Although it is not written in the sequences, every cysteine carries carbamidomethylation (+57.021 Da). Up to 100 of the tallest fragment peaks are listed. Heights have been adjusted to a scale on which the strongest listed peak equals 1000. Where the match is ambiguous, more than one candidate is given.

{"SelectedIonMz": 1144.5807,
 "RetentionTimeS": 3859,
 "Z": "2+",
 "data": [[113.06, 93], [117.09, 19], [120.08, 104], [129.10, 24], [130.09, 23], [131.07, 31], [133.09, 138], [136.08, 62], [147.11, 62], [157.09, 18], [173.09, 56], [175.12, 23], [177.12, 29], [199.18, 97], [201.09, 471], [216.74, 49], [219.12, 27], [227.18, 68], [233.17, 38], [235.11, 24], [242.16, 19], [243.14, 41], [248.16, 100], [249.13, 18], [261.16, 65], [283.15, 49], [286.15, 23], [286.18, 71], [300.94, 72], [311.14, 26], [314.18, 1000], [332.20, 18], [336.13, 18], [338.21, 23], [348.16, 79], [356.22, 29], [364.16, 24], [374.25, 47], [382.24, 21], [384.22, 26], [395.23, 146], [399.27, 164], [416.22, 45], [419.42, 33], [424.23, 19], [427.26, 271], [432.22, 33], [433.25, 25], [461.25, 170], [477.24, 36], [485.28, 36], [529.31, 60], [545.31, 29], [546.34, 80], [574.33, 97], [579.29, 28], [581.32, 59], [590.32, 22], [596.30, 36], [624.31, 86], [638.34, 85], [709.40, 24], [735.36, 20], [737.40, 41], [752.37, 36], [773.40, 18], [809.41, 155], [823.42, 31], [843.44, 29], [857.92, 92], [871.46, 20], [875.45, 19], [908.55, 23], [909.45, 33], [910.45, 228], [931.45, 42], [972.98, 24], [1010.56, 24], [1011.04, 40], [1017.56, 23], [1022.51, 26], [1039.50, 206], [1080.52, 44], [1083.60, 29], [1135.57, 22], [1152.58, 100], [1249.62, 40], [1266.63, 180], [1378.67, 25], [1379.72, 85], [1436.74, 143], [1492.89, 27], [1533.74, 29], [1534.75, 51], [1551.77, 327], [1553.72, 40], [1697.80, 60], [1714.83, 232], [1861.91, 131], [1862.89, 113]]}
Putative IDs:
1) AELIFYN[+0.9840]GLNLETGNGWFTK, secure, 99%
Formula: C107H154N24O32
Calculated mass: 2287.1161 Da
Precursor mass error: +13.4 ppm
Matched intensity: 73%
Bond coverage: 17 of 19
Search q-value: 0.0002
Observed mass: 2287.147 Da
Marked peaks:
| m/z | ion |
|---|---|
| 147.11 | y1 |
| 248.16 | y2 |
| 395.23 | y3 |
| 581.32 | y4 |
| 638.34 | y5 |
| 809.41 | y7 |
| 910.45 | y8 |
| 1039.50 | y9 |
| 1152.58 | y10 |
| 1266.63 | y11 |
| 1379.72 | y12 |
| 1436.74 | y13 |
| 1551.77 | y14 |
| 1714.83 | y15 |
| 857.92 | y15++ |
| 1861.91 | y16 |
| 931.45 | y16++ |
| 201.09 | b2 |
| 314.18 | b3 |
| 427.26 | b4 |
| 574.33 | b5 |
| 737.40 | b6 |
| 909.45 | b8 |
| 129.10 | y1-H2O |
| 130.09 | y1-NH3 |
| 735.36 | y6-NH3 |
| 1534.75 | y14-NH3 |
| 1697.80 | y15-NH3 |
| 173.09 | a2 |
| 286.18 | a3 |
| 399.27 | a4 |
| 546.34 | a5 |
| 709.40 | a6 |
| 1135.57 | parent-H2O++ |
| 199.18 | internal-LI-CO |
| 227.18 | internal-LI |
| 233.17 | internal-IF-CO |
| 243.14 | internal-EL |
| 249.13 | internal-FT |
| 261.16 | internal-IF |
| 283.15 | internal-FY-CO |
| 311.14 | internal-FY |
| 336.13 | internal-YN[+0.9840]G |
| 338.21 | internal-ELI-H2O |
| 356.22 | internal-ELI |
| 374.25 | internal-LIF |
| 424.23 | internal-IFY |
| 120.08 | imm F |
| 136.08 | imm Y |

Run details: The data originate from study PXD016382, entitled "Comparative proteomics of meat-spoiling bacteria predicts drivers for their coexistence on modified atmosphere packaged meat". Recorded for this sample: material: bacterial cells; medium: meat simulation medium; time: exponential growth phase. Protein cleavage by trypsin. Acquisition details: instrument Q Exactive HF-X, fragmentation HCD.